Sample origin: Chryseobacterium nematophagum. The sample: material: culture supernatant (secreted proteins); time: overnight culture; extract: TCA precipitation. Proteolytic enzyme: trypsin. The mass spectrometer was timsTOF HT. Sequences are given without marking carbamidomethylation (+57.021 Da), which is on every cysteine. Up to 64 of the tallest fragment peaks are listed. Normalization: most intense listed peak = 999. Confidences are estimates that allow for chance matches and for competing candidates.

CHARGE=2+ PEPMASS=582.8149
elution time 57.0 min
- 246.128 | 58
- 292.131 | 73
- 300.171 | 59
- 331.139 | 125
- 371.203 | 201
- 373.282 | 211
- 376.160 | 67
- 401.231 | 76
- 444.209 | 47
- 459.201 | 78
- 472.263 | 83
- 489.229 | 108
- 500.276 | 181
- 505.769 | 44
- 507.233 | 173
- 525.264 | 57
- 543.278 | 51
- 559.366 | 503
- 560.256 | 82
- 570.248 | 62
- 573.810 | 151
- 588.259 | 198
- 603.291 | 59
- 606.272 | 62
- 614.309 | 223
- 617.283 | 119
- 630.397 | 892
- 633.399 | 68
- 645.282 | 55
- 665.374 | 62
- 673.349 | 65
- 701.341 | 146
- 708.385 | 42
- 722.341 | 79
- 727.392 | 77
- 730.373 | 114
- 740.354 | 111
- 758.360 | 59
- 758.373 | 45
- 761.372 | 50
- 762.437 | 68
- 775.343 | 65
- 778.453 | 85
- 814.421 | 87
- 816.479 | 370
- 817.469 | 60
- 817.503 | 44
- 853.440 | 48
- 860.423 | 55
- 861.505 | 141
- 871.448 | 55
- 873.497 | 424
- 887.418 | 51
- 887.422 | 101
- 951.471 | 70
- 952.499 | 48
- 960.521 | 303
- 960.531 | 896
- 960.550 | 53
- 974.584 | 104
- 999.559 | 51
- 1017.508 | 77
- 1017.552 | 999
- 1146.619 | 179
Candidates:
#1 FGSGWAWLIK, high, 99%
Modified residues: none
Calculated mass: 1163.6128 Da
Error: +2.1 ppm
Bonds covered: 7 of 9
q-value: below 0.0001
Neutral mass: 1163.615 Da
Assigned peaks: 1017.552 is y9, 960.531 is y8, 630.397 is y5, 559.366 is y4, 873.497 is y7, 816.479 is y6, 373.282 is y3, 588.259 is b6-H2O, 500.276 is y9-H2O^2, 573.810 is precursor-H2O^2, 331.139 is b4-H2O, 472.263 is y8-NH3^2, 292.131 is b3, 606.272 is b6, 300.171 is internal-WL, 887.418 is b8-H2O, 999.559 is y9-H2O